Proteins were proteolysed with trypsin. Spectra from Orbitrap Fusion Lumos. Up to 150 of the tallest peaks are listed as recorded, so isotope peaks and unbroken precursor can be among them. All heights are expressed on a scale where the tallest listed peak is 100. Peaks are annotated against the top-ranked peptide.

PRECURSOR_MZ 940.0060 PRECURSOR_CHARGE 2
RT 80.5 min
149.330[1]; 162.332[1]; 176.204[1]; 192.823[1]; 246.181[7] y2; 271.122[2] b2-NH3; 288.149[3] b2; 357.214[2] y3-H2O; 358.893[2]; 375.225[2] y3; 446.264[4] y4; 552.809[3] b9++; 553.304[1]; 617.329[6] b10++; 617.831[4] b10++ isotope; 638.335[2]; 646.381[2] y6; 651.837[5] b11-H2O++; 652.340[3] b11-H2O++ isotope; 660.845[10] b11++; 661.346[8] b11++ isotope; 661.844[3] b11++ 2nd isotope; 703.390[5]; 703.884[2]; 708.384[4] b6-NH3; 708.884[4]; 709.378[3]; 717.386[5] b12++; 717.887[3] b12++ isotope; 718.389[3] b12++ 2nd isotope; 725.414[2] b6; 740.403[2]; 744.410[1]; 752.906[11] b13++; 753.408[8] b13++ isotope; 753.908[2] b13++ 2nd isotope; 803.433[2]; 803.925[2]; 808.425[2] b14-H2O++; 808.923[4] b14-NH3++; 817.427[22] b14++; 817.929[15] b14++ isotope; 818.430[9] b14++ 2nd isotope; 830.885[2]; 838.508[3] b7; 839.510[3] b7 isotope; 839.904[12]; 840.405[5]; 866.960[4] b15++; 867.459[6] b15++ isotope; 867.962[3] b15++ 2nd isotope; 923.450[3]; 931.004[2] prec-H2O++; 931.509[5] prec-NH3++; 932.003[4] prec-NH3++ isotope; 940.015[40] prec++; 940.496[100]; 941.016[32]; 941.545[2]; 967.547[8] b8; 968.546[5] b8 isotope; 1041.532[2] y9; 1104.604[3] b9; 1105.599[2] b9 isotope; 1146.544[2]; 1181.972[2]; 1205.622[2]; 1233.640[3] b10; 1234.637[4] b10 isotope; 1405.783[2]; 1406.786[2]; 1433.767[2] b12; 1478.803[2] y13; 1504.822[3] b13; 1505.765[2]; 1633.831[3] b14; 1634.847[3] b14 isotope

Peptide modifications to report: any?
None.

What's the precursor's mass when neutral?
Multiplying (m/z − 1.00728) by 2 gives a neutral mass of 1877.997 Da.

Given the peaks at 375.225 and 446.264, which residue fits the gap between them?
The gap is 71.039, which matches alanine (A), residue mass 71.037.

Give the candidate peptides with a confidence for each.
MRLPNLLEHESLAEVK
Confidence: 99%
Not ruled out: none close

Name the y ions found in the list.
y2, y3, y4, y6, y9 and y13.

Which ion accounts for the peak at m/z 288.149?
The peak at m/z 288.149 belongs to b2, i.e. the first 2 residues (MR), charge 1+.

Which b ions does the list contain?
b2, b6, b7, b8, b9, b10, b11, b12, b13, b14 and b15.